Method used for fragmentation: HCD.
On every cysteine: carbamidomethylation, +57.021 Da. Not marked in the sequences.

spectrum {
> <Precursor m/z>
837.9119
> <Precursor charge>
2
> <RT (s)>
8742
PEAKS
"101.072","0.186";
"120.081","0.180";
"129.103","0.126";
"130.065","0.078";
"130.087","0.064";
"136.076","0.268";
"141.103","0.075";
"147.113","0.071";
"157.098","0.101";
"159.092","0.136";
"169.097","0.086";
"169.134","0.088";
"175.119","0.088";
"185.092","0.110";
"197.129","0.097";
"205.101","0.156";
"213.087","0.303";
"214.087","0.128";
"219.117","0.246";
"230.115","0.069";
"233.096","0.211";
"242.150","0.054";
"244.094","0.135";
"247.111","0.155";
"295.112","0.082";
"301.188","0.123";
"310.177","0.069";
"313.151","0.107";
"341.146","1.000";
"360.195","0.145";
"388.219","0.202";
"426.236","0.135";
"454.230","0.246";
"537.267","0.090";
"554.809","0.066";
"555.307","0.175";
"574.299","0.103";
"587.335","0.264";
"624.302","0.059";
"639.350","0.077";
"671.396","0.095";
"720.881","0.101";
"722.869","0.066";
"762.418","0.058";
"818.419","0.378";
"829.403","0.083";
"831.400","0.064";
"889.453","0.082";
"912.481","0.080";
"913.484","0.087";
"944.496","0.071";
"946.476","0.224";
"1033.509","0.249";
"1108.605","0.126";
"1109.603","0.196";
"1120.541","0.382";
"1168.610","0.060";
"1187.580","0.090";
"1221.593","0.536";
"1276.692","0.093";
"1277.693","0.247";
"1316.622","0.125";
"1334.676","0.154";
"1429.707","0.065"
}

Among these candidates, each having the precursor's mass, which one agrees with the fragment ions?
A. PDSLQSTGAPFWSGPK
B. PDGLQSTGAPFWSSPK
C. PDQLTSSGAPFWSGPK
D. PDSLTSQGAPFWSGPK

Chosen: C (PDQLTSSGAPFWSGPK). Totals of matched b and y ions: 8 for A, 2 for B, 14 for C and 8 for D.

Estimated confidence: near certain
Matched peaks: y1 +K at 147.113, y3 +GP at 301.188, y4 +S at 388.219, y5 +W at 574.299, y7 +PF at 818.419, y8 +A at 889.453, y9 +G at 946.476, y10 +S at 1033.509, y11 +S at 1120.541, y12 +T at 1221.593, y13 +L at 1334.676, b2 +PD at 213.087, b3 +Q at 341.146, b4 +L at 454.230, y1-H2O at 129.103, y1-NH3 at 130.087, y14-H2O++ at 722.869, b5-H2O at 537.267, b6-H2O at 624.302, a2 at 185.092, a3 at 313.151, a4 at 426.236, parent-NH3++ at 829.403, int(AP-CO) at 141.103, int(AP) at 169.097, int(QL) at 242.150, int(DQ) at 244.094, Q immonium at 101.072, F immonium at 120.081, W immonium at 159.092